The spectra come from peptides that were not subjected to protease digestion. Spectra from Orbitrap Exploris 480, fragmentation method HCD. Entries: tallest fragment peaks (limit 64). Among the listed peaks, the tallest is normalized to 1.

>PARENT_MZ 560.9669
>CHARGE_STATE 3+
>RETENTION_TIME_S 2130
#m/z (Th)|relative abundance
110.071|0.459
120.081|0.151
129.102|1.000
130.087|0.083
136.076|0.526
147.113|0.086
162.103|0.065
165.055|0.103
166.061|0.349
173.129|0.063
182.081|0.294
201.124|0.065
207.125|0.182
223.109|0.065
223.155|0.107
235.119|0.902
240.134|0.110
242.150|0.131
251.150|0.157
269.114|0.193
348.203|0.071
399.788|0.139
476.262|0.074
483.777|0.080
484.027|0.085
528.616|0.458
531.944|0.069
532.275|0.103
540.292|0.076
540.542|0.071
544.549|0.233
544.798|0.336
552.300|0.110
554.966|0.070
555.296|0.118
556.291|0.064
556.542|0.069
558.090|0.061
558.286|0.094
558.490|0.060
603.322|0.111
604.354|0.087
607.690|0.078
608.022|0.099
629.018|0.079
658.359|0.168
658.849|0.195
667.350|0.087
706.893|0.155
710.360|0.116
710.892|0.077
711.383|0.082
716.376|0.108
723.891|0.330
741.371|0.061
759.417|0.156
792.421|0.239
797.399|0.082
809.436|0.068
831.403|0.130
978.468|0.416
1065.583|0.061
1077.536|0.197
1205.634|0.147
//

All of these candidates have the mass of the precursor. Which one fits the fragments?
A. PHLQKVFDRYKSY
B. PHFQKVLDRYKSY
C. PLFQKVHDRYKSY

A; PHLQKVFDRYKSY. How many b and y ions does each candidate match? 16 for A, 8 for B and 6 for C.

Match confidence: near certain
Assignments:
| m/z | ion |
|---|---|
| 110.071 | imm. H |
| 120.081 | imm. F |
| 136.076 | imm. Y |
| 182.081 | y1 |
| 207.125 | a2 |
| 223.155 | int(HL-CO) |
| 235.119 | b2 |
| 242.150 | int(LQ) |
| 251.150 | int(HL) |
| 269.114 | y2 |
| 348.203 | b3 |
| 476.262 | b4 |
| 528.616 | y12+++ |
| 554.966 | parent-H2O+++ |
| 555.296 | parent-NH3+++ |
| 603.322 | y9++ |
| 604.354 | b5 |
| 667.350 | y10++ |
| 706.893 | b11++ |
| 716.376 | y5 |
| 723.891 | y11++ |
| 792.421 | y12++ |
| 831.403 | y6 |
| 978.468 | y7 |
| 1077.536 | y8 |
| 1205.634 | y9 |